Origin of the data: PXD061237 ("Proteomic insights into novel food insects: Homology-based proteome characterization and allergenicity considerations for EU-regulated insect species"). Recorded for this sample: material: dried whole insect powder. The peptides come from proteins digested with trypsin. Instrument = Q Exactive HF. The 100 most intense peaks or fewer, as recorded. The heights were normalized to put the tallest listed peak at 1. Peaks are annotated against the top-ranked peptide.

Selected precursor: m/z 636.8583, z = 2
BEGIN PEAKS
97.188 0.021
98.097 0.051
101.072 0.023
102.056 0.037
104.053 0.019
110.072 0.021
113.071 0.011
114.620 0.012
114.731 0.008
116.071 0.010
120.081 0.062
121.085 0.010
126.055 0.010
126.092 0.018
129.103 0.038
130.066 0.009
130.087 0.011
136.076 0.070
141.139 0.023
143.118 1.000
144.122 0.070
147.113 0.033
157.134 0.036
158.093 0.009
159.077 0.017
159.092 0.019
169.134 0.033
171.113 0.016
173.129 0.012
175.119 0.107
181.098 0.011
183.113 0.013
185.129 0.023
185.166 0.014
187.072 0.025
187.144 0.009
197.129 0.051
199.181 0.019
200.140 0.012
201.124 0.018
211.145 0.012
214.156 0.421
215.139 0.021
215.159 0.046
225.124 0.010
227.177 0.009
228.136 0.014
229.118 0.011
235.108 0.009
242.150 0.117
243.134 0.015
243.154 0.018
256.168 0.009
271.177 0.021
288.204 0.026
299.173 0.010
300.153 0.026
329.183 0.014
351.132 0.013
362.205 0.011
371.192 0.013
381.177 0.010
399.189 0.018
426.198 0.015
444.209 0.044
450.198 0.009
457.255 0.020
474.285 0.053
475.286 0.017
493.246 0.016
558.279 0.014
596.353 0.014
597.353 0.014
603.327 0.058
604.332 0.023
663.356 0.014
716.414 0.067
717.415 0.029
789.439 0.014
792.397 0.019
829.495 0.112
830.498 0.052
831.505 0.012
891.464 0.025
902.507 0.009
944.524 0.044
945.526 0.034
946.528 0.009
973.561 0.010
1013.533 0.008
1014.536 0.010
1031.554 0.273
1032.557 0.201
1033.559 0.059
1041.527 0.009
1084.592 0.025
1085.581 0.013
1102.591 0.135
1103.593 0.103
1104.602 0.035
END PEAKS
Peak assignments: y1 175.119, y2 288.204, y3 474.285, y4 603.327, y5 716.414, y6 829.495, y7 944.524, y8 1031.554, y9 1102.591, b1 171.113, b2 242.150, b3 329.183, b4 444.209, y1-NH3 158.093, y2-NH3 271.177, y3-NH3 457.255, y8-NH3 1014.536, b4-H2O 426.198, a1 143.118, a2 214.156, int. AS 159.077, int. LL-CO 199.181, int. DL-CO 201.124, int. LE-CO 215.139, int. LE-H2O 225.124, int. LL 227.177, int. DL 229.118, int. LE 243.134, E immonium 102.056, W immonium 159.092, a1+i 144.122, a2+i 215.159, b2+i 243.154, y3+i 475.286, y4+i 604.332, y5+i 717.415, y6+i 830.498, y6+2i 831.505, y7+i 945.526, y7+2i 946.528, y8+i 1032.557, y8+2i 1033.559, y9+i 1103.593, y9+2i 1104.602
Putative peptide: [+57.0215]-LASDLLEWIR
Probability: 85%
Mods: carbamidomethylation on the N-terminus | Chemical formula: C58H93N15O17 | Precursor mass error: +11.5 ppm | Explained intensity: 77% | Cleavages seen: 9 of 9 | Measured neutral mass: 1271.702 Da | Order taken from the database: none